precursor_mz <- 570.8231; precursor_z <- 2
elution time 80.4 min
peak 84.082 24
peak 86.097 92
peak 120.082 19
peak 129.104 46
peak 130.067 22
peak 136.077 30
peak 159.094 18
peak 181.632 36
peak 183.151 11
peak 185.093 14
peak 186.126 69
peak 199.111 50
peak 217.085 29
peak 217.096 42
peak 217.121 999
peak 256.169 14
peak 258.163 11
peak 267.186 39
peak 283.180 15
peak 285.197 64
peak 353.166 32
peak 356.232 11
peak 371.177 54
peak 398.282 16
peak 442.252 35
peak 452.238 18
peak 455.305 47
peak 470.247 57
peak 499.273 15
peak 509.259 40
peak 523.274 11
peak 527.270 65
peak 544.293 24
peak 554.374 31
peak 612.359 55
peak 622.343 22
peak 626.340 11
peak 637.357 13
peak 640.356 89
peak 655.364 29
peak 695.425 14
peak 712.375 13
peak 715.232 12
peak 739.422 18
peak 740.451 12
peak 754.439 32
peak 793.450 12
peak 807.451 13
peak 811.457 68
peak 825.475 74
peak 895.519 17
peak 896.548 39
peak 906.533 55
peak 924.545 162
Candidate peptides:
- GKVPSWVGIPT [almost certain]
PTMs: none
Monoisotopic mass: 1139.6339 Da
Precursor mass error: -2.0 ppm
Matched intensity: 73%
Neutral mass: 1139.632 Da
Order taken from the database: G1-K2, P4-W6, P10-T11
Peak identities:
217.121,y2
186.126,b2
285.197,b3
655.364,b6
754.439,b7
811.457,b8
924.545,b9
199.111,y2-H2O
267.186,b3-H2O
637.357,b6-H2O
793.450,b8-H2O
906.533,b9-H2O
896.548,a9
185.093,PS internal
353.166,PSW-H2O internal
371.177,PSW internal
470.247,VPSW internal
527.270,PSWVG internal
640.356,PSWVGI internal
84.082,imm K-NH3
86.097,imm L/I
159.094,imm W

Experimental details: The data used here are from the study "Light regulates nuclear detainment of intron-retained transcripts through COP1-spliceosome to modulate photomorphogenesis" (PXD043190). Species: Arabidopsis thaliana. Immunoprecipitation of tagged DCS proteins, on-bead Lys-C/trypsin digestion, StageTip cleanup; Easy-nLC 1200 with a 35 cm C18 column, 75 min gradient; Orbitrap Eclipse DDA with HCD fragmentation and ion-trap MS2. Recorded for this sample: genotype: DCS2 overexpression (YFP tag); treatment: immunoprecipitation bait DCS2 (YFP tag). The protein sample was treated with trypsin for digestion. Fragmentation used: HCD.